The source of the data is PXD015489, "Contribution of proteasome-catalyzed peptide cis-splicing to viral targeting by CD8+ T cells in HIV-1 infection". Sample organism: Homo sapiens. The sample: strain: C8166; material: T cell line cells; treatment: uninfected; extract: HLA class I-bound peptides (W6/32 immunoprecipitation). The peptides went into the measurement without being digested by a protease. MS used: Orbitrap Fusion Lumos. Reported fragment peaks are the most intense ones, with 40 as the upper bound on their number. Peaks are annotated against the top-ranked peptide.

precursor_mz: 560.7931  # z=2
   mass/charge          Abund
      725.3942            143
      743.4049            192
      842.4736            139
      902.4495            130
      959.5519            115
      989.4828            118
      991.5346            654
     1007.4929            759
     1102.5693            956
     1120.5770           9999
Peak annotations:
1120.5770  precursor+
991.5346  y8+
902.4495  b7+
989.4828  b8+
Matches:
- ESRMRIESL [0.90]
Formula: C45H81N15O16S; Calculated mass: 1119.5706 Da; Explained intensity: 83%; Backbone bonds with an ion: 3 of 8; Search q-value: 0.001; Source protein: Lamin-B1 (LMNB1, P20700); Residues: 295-303; Neutral mass: 1119.572 Da; Order not shown by the fragments: S2-E7